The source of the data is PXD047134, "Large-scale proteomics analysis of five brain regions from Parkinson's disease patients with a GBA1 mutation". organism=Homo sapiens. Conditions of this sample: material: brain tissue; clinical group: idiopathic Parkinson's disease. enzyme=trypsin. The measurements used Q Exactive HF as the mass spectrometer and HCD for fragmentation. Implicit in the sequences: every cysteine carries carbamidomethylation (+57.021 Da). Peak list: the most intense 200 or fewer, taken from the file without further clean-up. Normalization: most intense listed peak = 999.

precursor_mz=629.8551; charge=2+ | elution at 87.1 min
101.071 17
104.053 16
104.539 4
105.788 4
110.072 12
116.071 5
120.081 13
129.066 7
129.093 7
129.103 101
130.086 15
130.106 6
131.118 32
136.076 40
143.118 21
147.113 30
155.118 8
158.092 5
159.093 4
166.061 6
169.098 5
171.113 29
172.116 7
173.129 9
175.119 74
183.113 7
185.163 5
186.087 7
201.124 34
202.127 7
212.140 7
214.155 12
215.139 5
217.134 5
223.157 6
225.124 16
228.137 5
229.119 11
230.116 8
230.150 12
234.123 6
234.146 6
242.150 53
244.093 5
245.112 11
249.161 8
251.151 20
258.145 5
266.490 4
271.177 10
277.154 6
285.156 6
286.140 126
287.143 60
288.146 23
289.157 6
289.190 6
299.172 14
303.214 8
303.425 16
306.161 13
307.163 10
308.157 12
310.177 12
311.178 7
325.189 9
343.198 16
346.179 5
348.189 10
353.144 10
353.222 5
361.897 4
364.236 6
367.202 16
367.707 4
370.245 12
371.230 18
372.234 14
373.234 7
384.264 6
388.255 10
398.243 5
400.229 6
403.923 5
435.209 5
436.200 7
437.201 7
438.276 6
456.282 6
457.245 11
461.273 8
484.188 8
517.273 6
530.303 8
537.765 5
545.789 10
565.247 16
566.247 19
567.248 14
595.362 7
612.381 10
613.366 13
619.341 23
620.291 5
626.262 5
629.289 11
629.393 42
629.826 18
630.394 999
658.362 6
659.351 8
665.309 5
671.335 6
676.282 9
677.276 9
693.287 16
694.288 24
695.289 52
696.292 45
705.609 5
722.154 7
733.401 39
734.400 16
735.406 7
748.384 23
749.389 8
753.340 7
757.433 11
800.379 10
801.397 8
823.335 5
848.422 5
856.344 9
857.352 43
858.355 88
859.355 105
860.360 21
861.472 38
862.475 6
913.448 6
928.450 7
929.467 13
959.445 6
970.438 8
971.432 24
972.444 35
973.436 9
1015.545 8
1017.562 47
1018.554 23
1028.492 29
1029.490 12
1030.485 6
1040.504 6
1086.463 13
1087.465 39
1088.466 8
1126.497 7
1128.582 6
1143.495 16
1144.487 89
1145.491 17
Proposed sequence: LQGVLEGTLNSK 99%
Mods: none
Formula: C54H95N15O19
Calculated monoisotopic mass: 1257.6929 Da
Precursor error: +2.2 ppm
Explained intensity: 13%
Cleavages seen: 9 of 11
Observed mass: 1257.696 Da
Order not shown by the fragments: L1-Q2, G7-T8
Marked peaks:
101.071 imm Q
129.103 y1-H2O+
130.086 y1-NH3+
130.106 y1-H2O+ isotope
147.113 y1+
214.155 a2+
225.124 b2-NH3+
234.146 y2+
242.150 b2+
271.177 a3+
299.172 b3+
310.177 y6++
348.189 y3+
370.245 a4+
398.243 b4+
461.273 y4+
619.341 y6+
748.384 y7+
749.389 y7+ isotope
861.472 y8+
862.475 y8+ isotope
1017.562 y10+
1128.582 y11-NH3+